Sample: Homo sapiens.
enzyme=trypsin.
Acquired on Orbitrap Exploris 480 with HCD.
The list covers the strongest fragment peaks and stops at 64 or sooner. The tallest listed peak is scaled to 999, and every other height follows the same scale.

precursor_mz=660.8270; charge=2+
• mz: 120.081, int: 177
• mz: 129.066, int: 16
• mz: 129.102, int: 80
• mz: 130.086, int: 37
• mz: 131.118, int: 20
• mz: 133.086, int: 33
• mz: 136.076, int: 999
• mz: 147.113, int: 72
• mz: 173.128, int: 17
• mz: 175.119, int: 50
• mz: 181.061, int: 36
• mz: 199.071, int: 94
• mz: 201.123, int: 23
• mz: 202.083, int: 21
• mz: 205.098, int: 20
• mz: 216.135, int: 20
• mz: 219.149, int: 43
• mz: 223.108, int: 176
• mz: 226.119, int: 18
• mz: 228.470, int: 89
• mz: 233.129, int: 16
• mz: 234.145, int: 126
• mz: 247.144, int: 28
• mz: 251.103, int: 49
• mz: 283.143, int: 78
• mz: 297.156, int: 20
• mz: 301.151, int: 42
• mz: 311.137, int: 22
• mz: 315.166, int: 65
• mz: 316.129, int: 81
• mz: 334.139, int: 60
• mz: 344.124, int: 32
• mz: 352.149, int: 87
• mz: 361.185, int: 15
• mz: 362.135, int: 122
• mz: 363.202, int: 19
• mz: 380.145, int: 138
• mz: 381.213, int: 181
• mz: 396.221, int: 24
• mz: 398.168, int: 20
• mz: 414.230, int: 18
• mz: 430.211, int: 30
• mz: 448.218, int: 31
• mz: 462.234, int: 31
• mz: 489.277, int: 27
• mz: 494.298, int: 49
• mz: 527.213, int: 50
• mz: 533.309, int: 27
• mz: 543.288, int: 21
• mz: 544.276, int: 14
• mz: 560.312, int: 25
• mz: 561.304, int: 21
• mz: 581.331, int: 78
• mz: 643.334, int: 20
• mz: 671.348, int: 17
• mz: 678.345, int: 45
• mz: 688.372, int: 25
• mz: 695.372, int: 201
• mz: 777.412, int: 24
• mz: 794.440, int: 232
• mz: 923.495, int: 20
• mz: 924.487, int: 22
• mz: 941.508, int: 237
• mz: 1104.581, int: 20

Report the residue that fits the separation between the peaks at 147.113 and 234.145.
The two peaks differ by 87.032; this matches serine (S), residue mass 87.032.

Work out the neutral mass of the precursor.
1319.639 Da, calculated as (m/z − 1.00728) × 2.

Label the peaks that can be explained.
147.113: y1 +K | 234.145: y2 +S | 381.213: y3 +F | 494.298: y4 +L | 581.331: y5 +S | 695.372: y6 +N | 794.440: y7 +V | 941.508: y8 +F | 1104.581: y9 +Y | 380.145: b3 +[+42.0106]-SSY | 527.213: b4 +F | 129.102: y1-H2O | 130.086: y1-NH3 | 216.135: y2-H2O | 363.202: y3-H2O | 678.345: y6-NH3 | 777.412: y7-NH3 | 923.495: y8-H2O | 924.487: y8-NH3 | 544.276: y9-NH3++ | 199.071: b2-H2O | 362.135: b3-H2O | 352.149: a3 | 173.128: int(SL-CO) | 201.123: int(SL) | 202.083: int(NS) | 219.149: int(FV-CO) | 223.108: int(SY-CO) | 247.144: int(FV) | 251.103: int(SY) | 283.143: int(YF-CO) | 297.156: int(NSL-H2O) | 301.151: int(VNS) | 311.137: int(YF) | 315.166: int(NSL) | 361.185: int(FVN) | 398.168: int(SYF) | 448.218: int(FVNS) | 462.234: int(NSLF) | 120.081: imm(F) | 136.076: imm(Y)

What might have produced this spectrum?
{"[+42.0106]-SSYFVNSLFSK": "almost certain"}

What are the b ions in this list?
b3 and b4.

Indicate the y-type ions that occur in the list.
y1, y2, y3, y4, y5, y6, y7, y8 and y9.